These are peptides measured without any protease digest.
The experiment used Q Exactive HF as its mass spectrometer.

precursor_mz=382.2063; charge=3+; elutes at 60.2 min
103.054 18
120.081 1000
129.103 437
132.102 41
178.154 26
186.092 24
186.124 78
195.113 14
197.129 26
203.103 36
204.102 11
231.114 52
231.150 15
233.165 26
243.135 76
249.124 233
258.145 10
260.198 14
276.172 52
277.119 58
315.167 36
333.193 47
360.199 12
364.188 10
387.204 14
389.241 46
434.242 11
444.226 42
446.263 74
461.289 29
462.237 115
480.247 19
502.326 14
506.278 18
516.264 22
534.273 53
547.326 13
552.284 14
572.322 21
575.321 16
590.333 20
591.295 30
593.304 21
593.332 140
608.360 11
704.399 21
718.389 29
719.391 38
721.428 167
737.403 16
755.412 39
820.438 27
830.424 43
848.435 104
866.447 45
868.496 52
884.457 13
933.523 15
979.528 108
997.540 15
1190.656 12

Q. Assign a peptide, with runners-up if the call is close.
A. FEFKFGKEL - 99%

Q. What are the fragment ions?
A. {"120.081": "immonium F", "132.102": "y1+", "186.124": "int. GK", "243.135": "y2-H2O+", "249.124": "a2+", "258.145": "int. KE", "276.172": "int. FK", "277.119": "b2+", "315.167": "int. GKE", "333.193": "int. KFG", "389.241": "y3+", "446.263": "y4+", "461.289": "int. KFGK", "462.237": "int. FGKE", "534.273": "b4-H2O+", "552.284": "b4+", "575.321": "y5-H2O+", "593.332": "y5+", "704.399": "y6-NH3+", "721.428": "y6+", "868.496": "y7+", "979.528": "y8-H2O+", "997.540": "y8+"}